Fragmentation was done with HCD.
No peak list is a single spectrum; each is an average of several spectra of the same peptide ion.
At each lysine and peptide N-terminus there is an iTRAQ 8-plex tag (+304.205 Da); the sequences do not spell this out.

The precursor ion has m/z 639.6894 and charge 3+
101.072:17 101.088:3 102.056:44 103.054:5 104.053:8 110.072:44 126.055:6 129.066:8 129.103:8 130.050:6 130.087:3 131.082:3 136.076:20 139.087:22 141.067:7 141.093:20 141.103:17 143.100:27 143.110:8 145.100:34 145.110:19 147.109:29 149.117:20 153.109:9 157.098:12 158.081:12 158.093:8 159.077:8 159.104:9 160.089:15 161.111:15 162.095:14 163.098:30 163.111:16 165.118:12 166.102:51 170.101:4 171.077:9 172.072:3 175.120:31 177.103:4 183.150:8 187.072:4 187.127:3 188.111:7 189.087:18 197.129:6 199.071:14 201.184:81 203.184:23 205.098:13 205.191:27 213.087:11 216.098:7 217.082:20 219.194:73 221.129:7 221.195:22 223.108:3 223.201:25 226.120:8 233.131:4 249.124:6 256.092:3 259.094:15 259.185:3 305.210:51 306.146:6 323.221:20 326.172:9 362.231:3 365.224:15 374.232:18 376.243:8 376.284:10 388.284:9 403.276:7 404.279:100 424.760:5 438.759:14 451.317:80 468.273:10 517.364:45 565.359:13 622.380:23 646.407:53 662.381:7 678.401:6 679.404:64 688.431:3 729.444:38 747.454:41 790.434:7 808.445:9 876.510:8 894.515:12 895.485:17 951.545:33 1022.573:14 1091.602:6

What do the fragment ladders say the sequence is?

The precursor ion at m/z 639.6894 carries charge 3+, so its neutral mass is 1916.046 Da.

y ions: C-terminus first, starting mass water plus a proton (19.018):
y1 451.317: +432.299 = K(+304.21)
y2 565.359: +114.042 = N
y3 622.380: +57.021 = G
y4 679.404: +57.024 = G
y5 808.445: +129.041 = E
y6 895.485: +87.040 = S
Interval from the last y ion to the full peptide (MH+): 1021.57 = an open gap

Take a proton (1.007) as the start and read the b series from the N-terminus:
b1 404.279: +403.272 = V with the terminal +304.21
b2 517.364: +113.085 = L/I
b3 646.407: +129.043 = E
b4 747.454: +101.047 = T
b5 894.515: +147.061 = F
b6 951.545: +57.030 = G
b7 1022.573: +71.028 = A

Match: VIETFGASEGGNK, calculated mass 1916.046 Da. Telling L from I takes more than these masses.

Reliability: 0.99
Annotated peaks: 102.06 is imm. E | 216.10 is int GAS | 305.21 is cleaved tag | 306.15 is int TFG | 376.28 is a1 | 404.28 is b1 | 451.32 is y1 | 517.36 is b2 | 565.36 is y2 | 622.38 is y3 | 646.41 is b3 | 662.38 is y4-NH3 | 679.40 is y4 | 729.44 is b4-H2O | 747.45 is b4 | 790.43 is y5-H2O | 808.45 is y5 | 876.51 is b5-H2O | 894.52 is b5 | 895.49 is y6 | 951.55 is b6 | 1022.57 is b7 | 1091.60 is b8-H2O